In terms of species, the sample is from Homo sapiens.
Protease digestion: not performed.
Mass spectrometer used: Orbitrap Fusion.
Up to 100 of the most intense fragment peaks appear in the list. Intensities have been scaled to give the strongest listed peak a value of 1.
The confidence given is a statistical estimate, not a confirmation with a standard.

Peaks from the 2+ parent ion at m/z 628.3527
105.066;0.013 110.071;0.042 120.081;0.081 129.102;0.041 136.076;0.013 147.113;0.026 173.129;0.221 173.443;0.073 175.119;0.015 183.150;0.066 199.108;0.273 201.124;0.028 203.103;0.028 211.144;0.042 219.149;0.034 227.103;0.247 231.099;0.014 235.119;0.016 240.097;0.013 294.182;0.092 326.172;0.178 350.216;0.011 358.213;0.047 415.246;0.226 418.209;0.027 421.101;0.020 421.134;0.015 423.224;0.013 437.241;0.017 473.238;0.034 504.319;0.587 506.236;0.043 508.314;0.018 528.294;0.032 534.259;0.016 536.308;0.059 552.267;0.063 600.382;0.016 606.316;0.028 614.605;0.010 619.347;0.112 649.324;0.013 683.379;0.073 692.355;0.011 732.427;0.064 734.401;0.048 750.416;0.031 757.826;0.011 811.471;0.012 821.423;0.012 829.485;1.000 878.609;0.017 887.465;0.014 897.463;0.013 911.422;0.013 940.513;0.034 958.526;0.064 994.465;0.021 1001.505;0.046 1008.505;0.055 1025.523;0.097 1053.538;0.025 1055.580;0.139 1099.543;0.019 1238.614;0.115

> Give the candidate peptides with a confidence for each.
{"SIPEPIDPLFK": "99%"}

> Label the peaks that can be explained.
y1: 147.113
y2: 294.182
y4: 504.319
y5: 619.347
y6: 732.427
y7: 829.485
y7++: 415.246
y8: 958.526
y9: 1055.580
y9++: 528.294
b2: 201.124
y1-H2O: 129.102
y7-H2O: 811.471
y8-H2O: 940.513
a2: 173.129
internal-IP-CO: 183.150
internal-PE-CO: 199.108
internal-IP: 211.144
internal-PE: 227.103
internal-PID: 326.172
internal-PLF: 358.213
internal-PIDP: 423.224
internal-IPEP: 437.241
internal-DPLF: 473.238
internal-PIDPL: 536.308
internal-PEPID: 552.267
internal-PEPIDP: 649.324
internal-PIDPLF: 683.379
F immonium: 120.081